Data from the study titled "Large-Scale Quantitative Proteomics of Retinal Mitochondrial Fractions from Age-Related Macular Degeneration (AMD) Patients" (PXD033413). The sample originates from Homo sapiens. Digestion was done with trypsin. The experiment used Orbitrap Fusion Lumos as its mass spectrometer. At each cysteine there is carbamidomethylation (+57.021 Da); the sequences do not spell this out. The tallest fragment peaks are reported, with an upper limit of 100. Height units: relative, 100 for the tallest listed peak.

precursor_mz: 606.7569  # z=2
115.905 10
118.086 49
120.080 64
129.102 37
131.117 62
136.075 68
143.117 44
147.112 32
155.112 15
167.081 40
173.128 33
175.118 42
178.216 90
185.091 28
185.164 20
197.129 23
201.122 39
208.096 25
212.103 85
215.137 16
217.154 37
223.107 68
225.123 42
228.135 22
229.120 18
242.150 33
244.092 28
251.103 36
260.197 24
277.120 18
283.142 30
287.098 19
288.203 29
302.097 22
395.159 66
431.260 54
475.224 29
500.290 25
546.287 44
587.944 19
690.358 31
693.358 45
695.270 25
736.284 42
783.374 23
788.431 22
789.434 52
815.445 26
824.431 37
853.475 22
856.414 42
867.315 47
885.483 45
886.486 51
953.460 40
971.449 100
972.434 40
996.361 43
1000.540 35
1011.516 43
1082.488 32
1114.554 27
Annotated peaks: {"y1": 118.086, "Imm-Y": 136.075, "y2": 217.154, "b3": 302.097, "b7": 736.284, "b8": 867.315, "b9": 996.361}
Proposed sequence: ADDPSSYMEVV (80%) or other (20%)